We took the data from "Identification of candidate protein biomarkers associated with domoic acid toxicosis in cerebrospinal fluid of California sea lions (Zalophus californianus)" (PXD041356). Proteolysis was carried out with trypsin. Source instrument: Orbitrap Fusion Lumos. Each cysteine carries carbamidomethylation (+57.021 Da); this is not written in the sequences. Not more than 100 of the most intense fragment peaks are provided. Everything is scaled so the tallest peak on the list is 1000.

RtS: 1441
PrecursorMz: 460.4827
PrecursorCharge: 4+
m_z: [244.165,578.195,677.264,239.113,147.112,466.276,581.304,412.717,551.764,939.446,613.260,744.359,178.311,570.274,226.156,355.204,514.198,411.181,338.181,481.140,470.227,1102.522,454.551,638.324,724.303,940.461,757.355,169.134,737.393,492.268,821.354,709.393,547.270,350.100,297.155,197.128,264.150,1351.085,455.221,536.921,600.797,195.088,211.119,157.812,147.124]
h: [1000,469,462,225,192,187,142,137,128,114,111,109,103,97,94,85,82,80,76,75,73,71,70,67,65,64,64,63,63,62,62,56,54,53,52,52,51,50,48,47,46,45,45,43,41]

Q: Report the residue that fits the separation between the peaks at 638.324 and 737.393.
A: The residue mass of valine (V) is 99.068, which matches the gap of 99.069.

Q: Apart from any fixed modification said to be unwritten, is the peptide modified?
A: No, there is none to report.

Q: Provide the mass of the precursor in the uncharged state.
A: 1837.902 Da, found by subtracting 1.00728 from the m/z and multiplying the difference by 4.

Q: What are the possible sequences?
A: ITHTGQVYDDKDYRK
Confidence: 99%

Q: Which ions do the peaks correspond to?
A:
147.112 → y1
466.276 → y3
581.304 → y4
709.393 → y5
355.204 → y5 2+
412.717 → y6 2+
939.446 → y7
470.227 → y7 2+
1102.522 → y8
551.764 → y8 2+
744.359 → y12 2+
638.324 → b6
737.393 → b7
197.128 → b2-H2O

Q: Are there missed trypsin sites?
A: 2 missed: after K11 and R14.

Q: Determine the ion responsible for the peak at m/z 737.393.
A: The peak at m/z 737.393 comes from b7, that is, the first 7 residues (ITHTGQV), charge 1+.

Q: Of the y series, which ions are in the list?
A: y1, y3, y4, y5, y6, y7, y8 and y12.

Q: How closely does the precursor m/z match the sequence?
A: The error is +3.2 ppm, given a calculated m/z of 460.4812.